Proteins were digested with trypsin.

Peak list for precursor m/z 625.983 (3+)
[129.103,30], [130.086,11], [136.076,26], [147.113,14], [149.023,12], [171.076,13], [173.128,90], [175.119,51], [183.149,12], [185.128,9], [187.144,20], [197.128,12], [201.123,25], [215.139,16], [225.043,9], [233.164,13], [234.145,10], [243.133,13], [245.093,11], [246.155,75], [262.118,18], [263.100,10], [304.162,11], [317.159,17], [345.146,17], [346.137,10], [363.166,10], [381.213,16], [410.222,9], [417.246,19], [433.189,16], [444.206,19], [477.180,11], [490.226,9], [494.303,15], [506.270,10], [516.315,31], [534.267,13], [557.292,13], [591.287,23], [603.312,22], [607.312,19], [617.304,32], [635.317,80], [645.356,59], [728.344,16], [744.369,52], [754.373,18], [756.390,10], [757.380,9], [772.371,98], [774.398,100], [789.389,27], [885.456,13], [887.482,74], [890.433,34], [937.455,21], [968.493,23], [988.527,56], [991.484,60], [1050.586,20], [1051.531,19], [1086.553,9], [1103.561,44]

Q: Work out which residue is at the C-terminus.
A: Arginine, symbol R.

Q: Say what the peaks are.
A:
y1: 175.119
y2: 246.155
y4: 490.226
y5: 603.312
y6: 789.389
y7: 890.433
y8: 991.484
b4: 534.267
b5: 635.317
b6: 772.371
b7: 885.456
y9-H2O: 1086.553
b5-H2O: 617.304
b8-H2O: 968.493
a4: 506.270

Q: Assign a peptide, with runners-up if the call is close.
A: RETFTHLTTWLEDAR
Confidence: very high, 99%

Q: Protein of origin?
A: Putative rab-2,4,14 (G4VRU0), residues 91 to 105.

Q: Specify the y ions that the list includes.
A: y1, y2, y4, y5, y6, y7 and y8.